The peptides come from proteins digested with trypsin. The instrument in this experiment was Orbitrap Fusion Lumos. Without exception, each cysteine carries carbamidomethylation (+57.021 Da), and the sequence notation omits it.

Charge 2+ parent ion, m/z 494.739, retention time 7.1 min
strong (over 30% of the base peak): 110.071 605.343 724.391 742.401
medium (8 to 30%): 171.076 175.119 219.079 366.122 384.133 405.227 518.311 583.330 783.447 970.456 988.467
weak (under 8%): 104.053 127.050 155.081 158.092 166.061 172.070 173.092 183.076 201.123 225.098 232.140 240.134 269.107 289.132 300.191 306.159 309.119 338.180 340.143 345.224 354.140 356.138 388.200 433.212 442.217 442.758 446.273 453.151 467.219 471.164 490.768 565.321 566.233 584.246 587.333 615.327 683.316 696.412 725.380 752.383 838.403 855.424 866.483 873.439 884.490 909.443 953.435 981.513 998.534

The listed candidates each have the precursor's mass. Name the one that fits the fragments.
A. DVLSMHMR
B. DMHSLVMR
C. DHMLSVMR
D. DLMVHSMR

B; DMHSLVMR. The number of matched b and y ions is 4 for A, 11 for B, 8 for C and 4 for D.

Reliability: 0.99
Peaks accounted for:
175.119: y1
306.159: y2
405.227: y3
518.311: y4
605.343: y5
742.401: y6
873.439: y7
384.133: b3
471.164: b4
584.246: b5
683.316: b6
158.092: y1-17
289.132: y2-17
388.200: y3-17
587.333: y5-18
724.391: y6-18
725.380: y6-17
855.424: y7-18
366.122: b3-18
453.151: b4-18
566.233: b5-18
219.079: a2
356.138: a3
988.467: p
201.123: internal SL
225.098: internal HS
269.107: internal MH
300.191: internal SLV
338.180: internal HSL
104.053: imm(M)
110.071: imm(H)